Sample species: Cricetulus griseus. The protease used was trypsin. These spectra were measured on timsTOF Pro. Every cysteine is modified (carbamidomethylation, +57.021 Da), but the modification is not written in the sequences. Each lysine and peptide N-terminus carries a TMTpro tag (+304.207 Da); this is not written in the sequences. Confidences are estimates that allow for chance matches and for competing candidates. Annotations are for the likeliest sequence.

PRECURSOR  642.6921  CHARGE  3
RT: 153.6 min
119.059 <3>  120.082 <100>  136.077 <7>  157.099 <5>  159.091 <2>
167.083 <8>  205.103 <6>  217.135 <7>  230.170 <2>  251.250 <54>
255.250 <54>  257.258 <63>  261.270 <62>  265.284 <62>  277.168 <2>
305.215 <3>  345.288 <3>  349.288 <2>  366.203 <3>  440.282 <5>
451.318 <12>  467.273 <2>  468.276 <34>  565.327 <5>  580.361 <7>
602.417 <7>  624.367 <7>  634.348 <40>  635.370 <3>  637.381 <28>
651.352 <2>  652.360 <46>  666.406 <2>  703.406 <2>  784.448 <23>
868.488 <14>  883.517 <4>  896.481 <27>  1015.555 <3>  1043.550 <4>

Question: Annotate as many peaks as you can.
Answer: y1 +K (451.318), y2 +E (580.361), y3 +G (637.381), y4 +F (784.448), y5 +V (883.517), b1 +Y (468.276), b2 +P (565.327), b3 +S (652.360), b5 +PF (896.481), b6 +F (1043.550), b3-H2O (634.348), a1 (440.282), a3 (624.367), a5 (868.488), a6 (1015.555), immonium F (120.082), immonium Y (136.077), intact tag (305.215)

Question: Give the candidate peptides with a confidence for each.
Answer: YPSPFFVFGEK
ID confidence: 0.99

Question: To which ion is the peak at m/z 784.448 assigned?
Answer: The ion y4 accounts for m/z 784.448: the last 4 residues (FGEK), charge 1+.

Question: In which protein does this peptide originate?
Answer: ATP-dependent RNA helicase A (Dhx9, A0A9J7G2T1), residues 1042 to 1052 (shared; other genes: 1).

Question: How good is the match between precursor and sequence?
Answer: The deviation from the calculated m/z of 642.6934 is -2.0 ppm.

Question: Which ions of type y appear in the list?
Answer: y1, y2, y3, y4 and y5.